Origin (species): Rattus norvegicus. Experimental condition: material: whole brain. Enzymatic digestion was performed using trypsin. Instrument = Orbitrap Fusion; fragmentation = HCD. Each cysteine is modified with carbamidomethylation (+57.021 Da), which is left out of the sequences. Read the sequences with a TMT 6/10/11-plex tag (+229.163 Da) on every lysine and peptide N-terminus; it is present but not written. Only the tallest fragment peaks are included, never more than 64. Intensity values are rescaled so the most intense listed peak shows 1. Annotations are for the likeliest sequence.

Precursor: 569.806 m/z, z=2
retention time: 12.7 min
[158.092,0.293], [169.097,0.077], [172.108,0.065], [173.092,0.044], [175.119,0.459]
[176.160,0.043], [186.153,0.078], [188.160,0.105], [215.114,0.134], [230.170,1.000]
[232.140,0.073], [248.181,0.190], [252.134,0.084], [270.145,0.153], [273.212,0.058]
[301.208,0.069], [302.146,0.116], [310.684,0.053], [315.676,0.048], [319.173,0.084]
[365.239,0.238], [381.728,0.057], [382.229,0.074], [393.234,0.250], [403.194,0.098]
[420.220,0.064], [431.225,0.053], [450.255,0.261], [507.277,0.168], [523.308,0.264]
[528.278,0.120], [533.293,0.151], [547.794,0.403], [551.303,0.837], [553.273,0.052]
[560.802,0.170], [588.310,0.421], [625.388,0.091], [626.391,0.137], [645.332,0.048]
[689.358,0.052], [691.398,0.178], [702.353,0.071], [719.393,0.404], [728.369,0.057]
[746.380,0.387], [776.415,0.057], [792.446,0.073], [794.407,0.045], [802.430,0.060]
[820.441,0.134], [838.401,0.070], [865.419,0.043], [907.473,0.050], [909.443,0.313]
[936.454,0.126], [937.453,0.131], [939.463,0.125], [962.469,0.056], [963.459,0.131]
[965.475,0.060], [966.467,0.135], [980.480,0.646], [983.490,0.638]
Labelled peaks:
175.119 → y1 +R
232.140 → y2 +G
319.173 → y3 +S
420.220 → y4 +T
588.310 → y6 +PA
689.358 → y7 +T
746.380 → y8 +G
393.234 → b1 +Y
450.255 → b2 +G
551.303 → b3 +T
719.393 → b5 +PA
820.441 → b6 +T
907.473 → b7 +S
158.092 → y1-NH3
215.114 → y2-NH3
302.146 → y3-NH3
403.194 → y4-NH3
728.369 → y8-H2O
533.293 → b3-H2O
802.430 → b6-H2O
365.239 → a1
523.308 → a3
691.398 → a5
792.446 → a6
560.802 → precursor-H2O²⁺
169.097 → int PA
173.092 → int AT
252.134 → int TPA-H2O
270.145 → int TPA
230.170 → whole tag
Call: YGTPATSGR (confidence 99%)
Mods: only the fixed ones
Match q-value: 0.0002
Protein: Sodium/hydrogen exchanger (Slc9a7, A0ABK0LXD6)
Position in protein: 119-127
Precursor neutral mass: 1137.597 Da
Stretches of unproven order: P4-A5